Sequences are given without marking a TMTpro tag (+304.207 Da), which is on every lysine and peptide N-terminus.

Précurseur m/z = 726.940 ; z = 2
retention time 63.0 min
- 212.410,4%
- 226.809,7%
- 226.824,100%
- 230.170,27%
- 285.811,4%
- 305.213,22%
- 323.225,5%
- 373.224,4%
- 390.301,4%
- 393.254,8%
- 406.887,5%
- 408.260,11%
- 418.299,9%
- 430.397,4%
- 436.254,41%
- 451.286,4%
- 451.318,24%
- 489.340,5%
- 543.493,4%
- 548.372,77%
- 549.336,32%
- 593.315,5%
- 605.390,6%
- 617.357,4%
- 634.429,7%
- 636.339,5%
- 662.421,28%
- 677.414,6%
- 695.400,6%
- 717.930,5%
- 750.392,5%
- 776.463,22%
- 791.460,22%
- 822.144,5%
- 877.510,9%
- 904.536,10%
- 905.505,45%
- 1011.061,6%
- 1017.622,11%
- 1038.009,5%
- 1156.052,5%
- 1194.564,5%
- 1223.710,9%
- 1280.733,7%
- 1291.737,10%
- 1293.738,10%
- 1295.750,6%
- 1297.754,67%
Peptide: MLINEPK (99%)
Modifications: only the fixed ones
Calculated monoisotopic mass: 1451.8667 Da
Explained intensity: 51%
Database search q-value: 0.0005
Observed mass: 1451.865 Da
Stretches of unproven order: none
Peak annotations:
305.213: cleaved tag
408.260: a1
436.254: b1
451.318: y1
548.372: y2
549.336: b2
634.429: a3
662.421: b3
677.414: y3
717.930: p-H2O 2+
776.463: b4
791.460: y4
877.510: a5
904.536: y5
905.505: b5
1017.622: y6

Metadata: Proteolytic enzyme: trypsin. MS used: Orbitrap Fusion Lumos.